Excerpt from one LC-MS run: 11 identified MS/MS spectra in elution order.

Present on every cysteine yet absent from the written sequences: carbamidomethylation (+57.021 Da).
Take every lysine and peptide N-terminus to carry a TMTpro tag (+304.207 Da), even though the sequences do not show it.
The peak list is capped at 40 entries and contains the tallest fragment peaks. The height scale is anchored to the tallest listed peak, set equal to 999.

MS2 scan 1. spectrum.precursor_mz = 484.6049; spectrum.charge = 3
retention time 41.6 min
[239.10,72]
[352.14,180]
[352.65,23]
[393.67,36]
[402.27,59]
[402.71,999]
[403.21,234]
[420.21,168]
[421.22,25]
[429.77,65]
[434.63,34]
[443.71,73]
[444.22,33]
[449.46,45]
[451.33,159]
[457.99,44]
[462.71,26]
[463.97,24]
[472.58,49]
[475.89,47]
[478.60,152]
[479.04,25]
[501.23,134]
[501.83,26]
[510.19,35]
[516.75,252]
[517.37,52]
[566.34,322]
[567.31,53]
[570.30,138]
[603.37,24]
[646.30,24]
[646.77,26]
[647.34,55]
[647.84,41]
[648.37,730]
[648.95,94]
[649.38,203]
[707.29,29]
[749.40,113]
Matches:
* DIDTHDK - very strong
Mods: only the fixed ones; Theoretical neutral mass: 1450.7913 Da; Order not shown by the fragments: I2-D3
Assigned peaks:
y3++ 352.14
y4++ 402.71
b1 420.21
b1 iso1 421.22
b5++ 443.71
y1 451.33
prec-H2O+++ 478.60
b6++ 501.23
y6++ 516.75
y2 566.34
y2 iso1 567.31
b3 648.37
b4 749.40

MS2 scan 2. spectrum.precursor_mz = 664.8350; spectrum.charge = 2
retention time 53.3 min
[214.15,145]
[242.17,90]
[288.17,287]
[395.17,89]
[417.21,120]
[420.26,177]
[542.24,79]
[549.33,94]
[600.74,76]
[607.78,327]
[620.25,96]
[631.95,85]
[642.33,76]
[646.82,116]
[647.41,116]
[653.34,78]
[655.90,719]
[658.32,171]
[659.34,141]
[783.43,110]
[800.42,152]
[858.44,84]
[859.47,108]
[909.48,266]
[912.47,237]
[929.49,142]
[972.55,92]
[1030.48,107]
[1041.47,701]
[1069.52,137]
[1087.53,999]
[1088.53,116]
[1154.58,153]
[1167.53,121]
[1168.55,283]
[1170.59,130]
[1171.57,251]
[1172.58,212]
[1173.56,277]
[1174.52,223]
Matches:
* DEAYEELR - very strong
Mods: only the fixed ones; Theoretical neutral mass: 1327.6581 Da; Order not shown by the fragments: none
Assigned peaks:
y2 288.17
y3 417.21
b1 420.26
b2 549.33
b3 620.25
prec-H2O++ 655.90
b4 783.43
y7 909.48
b5 912.47
b6 1041.47
b7 1154.58

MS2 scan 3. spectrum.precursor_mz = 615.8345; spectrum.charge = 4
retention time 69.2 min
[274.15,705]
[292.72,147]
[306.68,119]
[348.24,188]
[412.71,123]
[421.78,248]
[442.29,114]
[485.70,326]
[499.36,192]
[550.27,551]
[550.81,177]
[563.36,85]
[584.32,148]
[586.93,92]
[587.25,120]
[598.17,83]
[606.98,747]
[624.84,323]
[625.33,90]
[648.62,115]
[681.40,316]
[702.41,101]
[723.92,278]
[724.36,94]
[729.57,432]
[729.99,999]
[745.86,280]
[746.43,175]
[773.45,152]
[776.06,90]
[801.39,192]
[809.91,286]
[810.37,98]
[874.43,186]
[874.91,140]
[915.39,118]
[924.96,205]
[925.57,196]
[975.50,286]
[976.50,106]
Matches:
* HGITEQELPQLHAAIEDVR - very strong
Mods: only the fixed ones; Theoretical neutral mass: 2459.3093 Da; Order not shown by the fragments: P9-L11, I15-D17, V18-R19
Assigned peaks:
y2 274.15
b3++ 306.68
b5++ 421.78
b1 442.29
b6++ 485.70
b2 499.36
b7++ 550.27
a3 584.32
b13+++ 587.25
b8++ 606.98
y11++ 624.84
y12++ 681.40
y6 702.41
b17+++ 729.99
y13++ 745.86
y7 773.45
b11++ 776.06
y14++ 809.91
y15++ 874.43
b14++ 915.39
y16++ 924.96

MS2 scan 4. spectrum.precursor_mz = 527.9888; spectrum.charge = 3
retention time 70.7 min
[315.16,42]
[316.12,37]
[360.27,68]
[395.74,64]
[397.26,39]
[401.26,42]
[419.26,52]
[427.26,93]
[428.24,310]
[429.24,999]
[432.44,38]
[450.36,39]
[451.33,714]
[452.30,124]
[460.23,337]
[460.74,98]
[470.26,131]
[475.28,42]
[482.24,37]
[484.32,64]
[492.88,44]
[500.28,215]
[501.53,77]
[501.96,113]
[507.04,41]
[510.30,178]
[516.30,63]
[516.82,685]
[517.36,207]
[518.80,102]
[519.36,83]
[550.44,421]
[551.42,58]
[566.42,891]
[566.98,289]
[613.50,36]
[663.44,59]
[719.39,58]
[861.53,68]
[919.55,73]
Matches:
* M[Oxidation]PAVAELVK - very strong
Mods: oxidation on M1; Theoretical neutral mass: 1580.9457 Da; Order not shown by the fragments: M1-V4
Assigned peaks:
b4++ 360.27
b5++ 395.74
y5++ 432.44
y1 451.33
b6++ 460.23
b7++ 516.82
y2 550.44
y2 iso1 551.42
y3 663.44
b4 719.39
b6 919.55

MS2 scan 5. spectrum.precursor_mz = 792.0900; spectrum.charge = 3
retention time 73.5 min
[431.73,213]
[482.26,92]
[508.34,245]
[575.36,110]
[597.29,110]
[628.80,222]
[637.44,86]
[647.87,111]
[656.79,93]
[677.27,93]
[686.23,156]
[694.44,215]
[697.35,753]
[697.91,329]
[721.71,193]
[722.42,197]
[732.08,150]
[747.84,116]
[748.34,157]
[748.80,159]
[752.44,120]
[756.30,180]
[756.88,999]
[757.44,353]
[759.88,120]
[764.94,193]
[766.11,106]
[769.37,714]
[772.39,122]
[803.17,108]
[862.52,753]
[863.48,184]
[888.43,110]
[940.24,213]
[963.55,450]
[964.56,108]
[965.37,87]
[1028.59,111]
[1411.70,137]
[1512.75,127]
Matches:
* NSSMVTTWTVTPAGEGK - strong
Mods: only the fixed ones; Theoretical neutral mass: 2373.2495 Da; Order not shown by the fragments: N1-T9, P12-A13, G16-K17
Assigned peaks:
y6++ 431.73
y7++ 482.26
y2 508.34
b3-H2O 575.36
b8-H2O++ 597.29
y3 637.44
b9-H2O++ 647.87
b9++ 656.79
y4 694.44
b10-H2O++ 697.35
b11-H2O++ 747.84
b11++ 756.88
y6 862.52
y6 iso1 863.48
y7 963.55
y7 iso1 964.56
b10 1411.70
b11 1512.75

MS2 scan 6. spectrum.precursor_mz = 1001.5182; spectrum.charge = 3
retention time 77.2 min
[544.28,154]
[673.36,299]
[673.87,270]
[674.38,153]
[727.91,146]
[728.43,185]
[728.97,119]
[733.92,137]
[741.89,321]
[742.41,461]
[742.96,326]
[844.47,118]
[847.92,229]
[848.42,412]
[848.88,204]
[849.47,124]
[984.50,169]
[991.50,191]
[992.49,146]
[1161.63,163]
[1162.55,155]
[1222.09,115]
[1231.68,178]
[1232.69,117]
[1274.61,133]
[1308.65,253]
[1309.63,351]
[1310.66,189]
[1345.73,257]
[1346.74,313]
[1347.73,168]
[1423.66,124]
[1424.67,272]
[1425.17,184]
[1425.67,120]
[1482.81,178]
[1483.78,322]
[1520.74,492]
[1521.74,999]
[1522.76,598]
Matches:
* ERQESALLNHPDFGLFNSVSPGQR - strong
Mods: only the fixed ones; Theoretical neutral mass: 3001.5331 Da; Order not shown by the fragments: E1-L8, G14-L15, N17-V19, S20-R24
Assigned peaks:
y5 544.28
b9++ 673.36
b10++ 741.89
y8 844.47
b12++ 848.42
y9 991.50
y9 iso1 992.49
y11 1161.63
b8 1231.68
b8 iso1 1232.69
y12 1308.65
b9 1345.73
y13 1423.66
b10 1482.81
y14 1520.74

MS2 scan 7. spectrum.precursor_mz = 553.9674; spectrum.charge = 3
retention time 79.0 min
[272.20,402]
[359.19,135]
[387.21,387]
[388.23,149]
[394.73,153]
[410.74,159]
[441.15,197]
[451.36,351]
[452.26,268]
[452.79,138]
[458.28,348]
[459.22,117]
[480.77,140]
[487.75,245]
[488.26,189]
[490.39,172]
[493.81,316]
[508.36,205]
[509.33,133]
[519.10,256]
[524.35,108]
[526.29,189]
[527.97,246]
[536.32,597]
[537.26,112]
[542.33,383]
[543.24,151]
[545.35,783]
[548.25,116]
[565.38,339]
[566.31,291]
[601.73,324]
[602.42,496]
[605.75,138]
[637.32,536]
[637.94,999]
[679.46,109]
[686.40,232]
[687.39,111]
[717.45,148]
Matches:
* LDALADADLADPR - strong
Mods: only the fixed ones; Theoretical neutral mass: 1658.8800 Da; Order not shown by the fragments: L1-L4, A5-A7, P12-R13
Assigned peaks:
y2 272.20
y3 387.21
y4 458.28
y4 iso1 459.22
b7++ 487.75
b8-H2O++ 536.32
b8++ 545.35
prec-H2O+++ 548.25
b9++ 601.73
b10++ 637.32
y6 686.40
y6 iso1 687.39
b4 717.45

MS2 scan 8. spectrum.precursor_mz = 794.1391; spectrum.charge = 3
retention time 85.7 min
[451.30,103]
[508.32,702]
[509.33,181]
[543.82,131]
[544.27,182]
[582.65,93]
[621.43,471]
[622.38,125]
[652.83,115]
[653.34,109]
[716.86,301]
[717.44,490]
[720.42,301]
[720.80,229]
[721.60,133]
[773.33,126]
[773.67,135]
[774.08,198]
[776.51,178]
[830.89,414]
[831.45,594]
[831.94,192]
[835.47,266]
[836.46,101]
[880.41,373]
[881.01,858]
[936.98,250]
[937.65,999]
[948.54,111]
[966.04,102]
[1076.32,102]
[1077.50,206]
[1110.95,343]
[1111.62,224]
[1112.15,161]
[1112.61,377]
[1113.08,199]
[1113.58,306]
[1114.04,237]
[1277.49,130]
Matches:
* KYADAFQLDVLGK - very strong
Mods: only the fixed ones; Theoretical neutral mass: 2379.3984 Da; Order not shown by the fragments: K1-D4, A5-F6
Assigned peaks:
y1 451.30
y2 508.32
y2 iso1 509.33
b4++ 544.27
y3 621.43
y3 iso1 622.38
b6++ 652.83
b7++ 716.86
y4 720.42
b8++ 773.67
b9++ 831.45
y5 835.47
y5 iso1 836.46
b10++ 880.41
b11++ 936.98
y6 948.54
b12++ 966.04

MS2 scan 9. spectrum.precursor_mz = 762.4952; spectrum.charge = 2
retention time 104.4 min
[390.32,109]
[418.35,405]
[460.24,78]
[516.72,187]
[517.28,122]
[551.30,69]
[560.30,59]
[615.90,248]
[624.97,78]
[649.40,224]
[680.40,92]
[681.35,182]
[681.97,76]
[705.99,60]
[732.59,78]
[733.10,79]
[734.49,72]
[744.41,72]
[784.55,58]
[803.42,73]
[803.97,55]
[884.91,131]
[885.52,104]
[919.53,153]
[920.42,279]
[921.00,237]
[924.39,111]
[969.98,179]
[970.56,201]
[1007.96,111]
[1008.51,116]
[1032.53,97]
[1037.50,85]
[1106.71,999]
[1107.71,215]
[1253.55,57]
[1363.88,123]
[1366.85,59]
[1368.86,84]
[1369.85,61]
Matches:
* LPGVLPLLLER - strong
Mods: only the fixed ones; Theoretical neutral mass: 1522.9771 Da; Order not shown by the fragments: P2-L5, P6-R11
Assigned peaks:
a1 390.32
b1 418.35
b5 784.55
y10 1106.71

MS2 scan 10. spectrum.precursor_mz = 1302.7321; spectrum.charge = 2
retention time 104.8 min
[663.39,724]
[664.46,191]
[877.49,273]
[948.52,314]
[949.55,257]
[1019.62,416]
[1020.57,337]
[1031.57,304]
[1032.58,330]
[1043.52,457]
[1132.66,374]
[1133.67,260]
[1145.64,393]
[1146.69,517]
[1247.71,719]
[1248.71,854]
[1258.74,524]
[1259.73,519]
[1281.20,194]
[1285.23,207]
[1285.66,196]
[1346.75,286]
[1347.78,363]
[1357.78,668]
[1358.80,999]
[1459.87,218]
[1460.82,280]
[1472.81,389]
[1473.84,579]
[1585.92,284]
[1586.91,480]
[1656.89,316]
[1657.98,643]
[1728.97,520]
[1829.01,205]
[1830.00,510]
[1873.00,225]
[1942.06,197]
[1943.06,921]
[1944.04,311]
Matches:
* SGVDLTAALDVLNGGLAGSTVLTR - strong
Mods: only the fixed ones; Theoretical neutral mass: 2603.4455 Da; Order not shown by the fragments: S1-D4, G14-R24
Assigned peaks:
b4 663.39
b4 iso1 664.46
b6 877.49
b7 948.52
b8 1019.62
b8 iso1 1020.57
y11 1031.57
b9 1132.66
b9 iso1 1133.67
y12 1145.64
b10 1247.71
y13 1258.74
y13 iso1 1259.73
b11 1346.75
y14 1357.78
b12 1459.87
y15 1472.81
y16 1585.92
y17 1656.89
y19 1829.01
y20 1942.06

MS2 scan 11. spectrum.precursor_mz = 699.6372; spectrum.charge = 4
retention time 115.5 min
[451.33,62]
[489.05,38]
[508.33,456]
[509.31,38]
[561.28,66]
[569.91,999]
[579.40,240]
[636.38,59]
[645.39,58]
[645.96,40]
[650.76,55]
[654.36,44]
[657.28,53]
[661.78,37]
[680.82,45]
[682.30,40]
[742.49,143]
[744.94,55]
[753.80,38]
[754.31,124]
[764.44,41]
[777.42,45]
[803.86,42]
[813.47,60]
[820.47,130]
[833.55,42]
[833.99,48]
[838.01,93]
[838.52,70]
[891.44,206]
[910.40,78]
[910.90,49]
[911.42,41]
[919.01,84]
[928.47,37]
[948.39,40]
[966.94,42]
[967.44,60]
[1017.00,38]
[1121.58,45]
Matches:
* NTPFDEIWQAVDVLVQQGK - very strong
Mods: only the fixed ones; Theoretical neutral mass: 2794.5151 Da; Order not shown by the fragments: N1-I7, W8-Q9, V11-Q16
Assigned peaks:
y1 451.33
y2 508.33
y2 iso1 509.31
y3 636.38
y9++ 645.39
y10++ 680.82
b10++ 754.31
y12++ 838.01
b7 1121.58

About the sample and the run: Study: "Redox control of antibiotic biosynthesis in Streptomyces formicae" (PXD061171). Sample organism: Streptomyces formicae. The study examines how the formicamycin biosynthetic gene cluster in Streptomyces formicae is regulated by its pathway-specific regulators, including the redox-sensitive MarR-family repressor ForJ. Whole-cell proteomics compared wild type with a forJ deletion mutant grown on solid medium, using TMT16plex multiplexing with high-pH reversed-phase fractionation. Experimental condition: material: whole-cell biomass; medium: SFM agar; time: 5 days growth. For digestion, trypsin was used. Fragmentation: CID; instrument: Orbitrap Eclipse. Fragment tolerance: 0.5 m/z.